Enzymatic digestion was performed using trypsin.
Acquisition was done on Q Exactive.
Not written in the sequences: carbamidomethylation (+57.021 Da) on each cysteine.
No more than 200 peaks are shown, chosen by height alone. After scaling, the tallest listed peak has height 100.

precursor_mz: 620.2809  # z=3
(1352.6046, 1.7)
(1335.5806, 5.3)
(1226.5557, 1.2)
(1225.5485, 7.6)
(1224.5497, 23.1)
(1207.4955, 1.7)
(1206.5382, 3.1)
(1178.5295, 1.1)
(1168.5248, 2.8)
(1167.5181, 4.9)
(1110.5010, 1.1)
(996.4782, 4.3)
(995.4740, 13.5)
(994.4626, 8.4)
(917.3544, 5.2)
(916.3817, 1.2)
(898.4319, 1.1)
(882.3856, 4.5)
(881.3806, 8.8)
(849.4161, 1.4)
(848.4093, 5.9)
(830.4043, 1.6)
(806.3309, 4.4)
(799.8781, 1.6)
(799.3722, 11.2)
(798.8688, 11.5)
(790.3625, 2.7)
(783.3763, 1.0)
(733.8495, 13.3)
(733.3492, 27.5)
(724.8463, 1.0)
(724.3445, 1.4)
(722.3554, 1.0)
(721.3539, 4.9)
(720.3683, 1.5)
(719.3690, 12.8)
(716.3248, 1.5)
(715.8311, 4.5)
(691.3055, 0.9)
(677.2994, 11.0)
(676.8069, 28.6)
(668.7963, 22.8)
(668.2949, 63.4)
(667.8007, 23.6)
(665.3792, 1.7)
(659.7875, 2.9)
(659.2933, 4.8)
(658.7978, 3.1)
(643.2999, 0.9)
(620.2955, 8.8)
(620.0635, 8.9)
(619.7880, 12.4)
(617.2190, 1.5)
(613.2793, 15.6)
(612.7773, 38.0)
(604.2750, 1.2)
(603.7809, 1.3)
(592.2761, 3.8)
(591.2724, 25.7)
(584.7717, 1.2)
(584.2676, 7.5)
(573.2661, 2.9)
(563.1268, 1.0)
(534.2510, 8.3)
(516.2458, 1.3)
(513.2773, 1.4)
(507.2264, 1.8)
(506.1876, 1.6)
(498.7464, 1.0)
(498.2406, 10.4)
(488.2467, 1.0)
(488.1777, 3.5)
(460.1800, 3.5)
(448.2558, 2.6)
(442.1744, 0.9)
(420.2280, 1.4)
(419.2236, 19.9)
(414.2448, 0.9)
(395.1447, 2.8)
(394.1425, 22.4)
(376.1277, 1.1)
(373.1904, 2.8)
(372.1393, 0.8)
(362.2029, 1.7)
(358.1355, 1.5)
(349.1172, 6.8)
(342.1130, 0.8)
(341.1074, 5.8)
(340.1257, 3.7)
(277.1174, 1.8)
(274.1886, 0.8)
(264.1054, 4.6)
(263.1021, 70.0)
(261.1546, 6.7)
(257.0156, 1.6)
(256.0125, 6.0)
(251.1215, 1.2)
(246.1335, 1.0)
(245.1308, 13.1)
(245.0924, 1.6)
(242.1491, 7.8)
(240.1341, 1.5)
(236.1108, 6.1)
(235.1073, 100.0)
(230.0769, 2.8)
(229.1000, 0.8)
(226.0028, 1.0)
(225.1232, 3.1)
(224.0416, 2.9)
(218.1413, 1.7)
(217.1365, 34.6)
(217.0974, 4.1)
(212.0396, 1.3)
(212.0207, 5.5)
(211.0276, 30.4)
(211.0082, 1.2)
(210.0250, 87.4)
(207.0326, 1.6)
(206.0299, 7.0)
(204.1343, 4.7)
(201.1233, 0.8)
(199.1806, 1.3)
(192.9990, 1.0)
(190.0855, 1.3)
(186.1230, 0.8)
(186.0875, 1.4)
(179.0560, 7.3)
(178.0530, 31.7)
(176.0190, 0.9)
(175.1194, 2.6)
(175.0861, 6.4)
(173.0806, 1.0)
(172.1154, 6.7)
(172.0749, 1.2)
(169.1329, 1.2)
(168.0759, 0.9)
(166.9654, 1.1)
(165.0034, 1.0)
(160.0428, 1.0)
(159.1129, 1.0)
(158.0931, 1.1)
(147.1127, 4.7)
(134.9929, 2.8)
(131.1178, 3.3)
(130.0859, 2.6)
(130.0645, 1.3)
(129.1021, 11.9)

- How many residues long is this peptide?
  18 residues in total.

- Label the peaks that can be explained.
  147.11 [y1 +K], 204.13 [y2 +G], 261.15 [y3 +G], 362.20 [y4 +T], 419.22 [y5 +G], 534.25 [y6 +N(+0.98)], 591.27 [y7 +G], 719.37 [y8 +K], 848.41 [y9 +E], 995.47 [y10 +F], 498.24 [y10(2+)], 1110.50 [y11 +D], 1167.52 [y12 +G], 584.27 [y12(2+)], 1224.55 [y13 +G], 612.78 [y13(2+)], 1352.60 [y14 +Q], 676.81 [y14(2+)], 733.35 [y15(2+) +I], 798.87 [y16(2+) +M], 263.10 [b2 +DF], 394.14 [b3 +M], 507.23 [b4 +I], 129.10 [y1-H2O], 130.09 [y1-NH3], 186.12 [y2-H2O], 516.25 [y6-H2O], 573.27 [y7-H2O], 830.40 [y9-H2O], 1206.54 [y13-H2O], 1335.58 [y14-NH3], 667.80 [y14-H2O(2+)], 668.29 [y14-NH3(2+)], 724.34 [y15-H2O(2+)], 790.36 [y16-NH3(2+)], 245.09 [b2-H2O], 376.13 [b3-H2O], 235.11 [a2], 158.09 [internal QG-CO], 186.09 [internal QG], 217.14 [internal MI-CO], 230.08 [internal GGD], 242.15 [internal IQ], 245.13 [internal MI], 277.12 [internal FE], 358.14 [internal QGGD], 373.19 [internal MIQ], 218.14 [internal MI-CO+i], 236.11 [a2+i], 246.13 [internal MI+i], 264.11 [b2+i], 395.14 [b3+i], 420.23 [y5+i], 498.75 [y10(2+)+i], 584.77 [y12(2+)+i], 592.28 [y7+i], 613.28 [y13(2+)+i], 668.80 [y14-NH3(2+)+i], 720.37 [y8+i], 724.85 [y15-H2O(2+)+i], 733.85 [y15(2+)+i], 799.37 [y16(2+)+i], 799.88 [y16(2+)+2i], 849.42 [y9+i], 996.48 [y10+i], 1168.52 [y12+i], 1225.55 [y13+i], 1226.56 [y13+2i]

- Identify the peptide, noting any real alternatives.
  DFMIQGGDFEKGN(+0.98)GTGGK (0.99)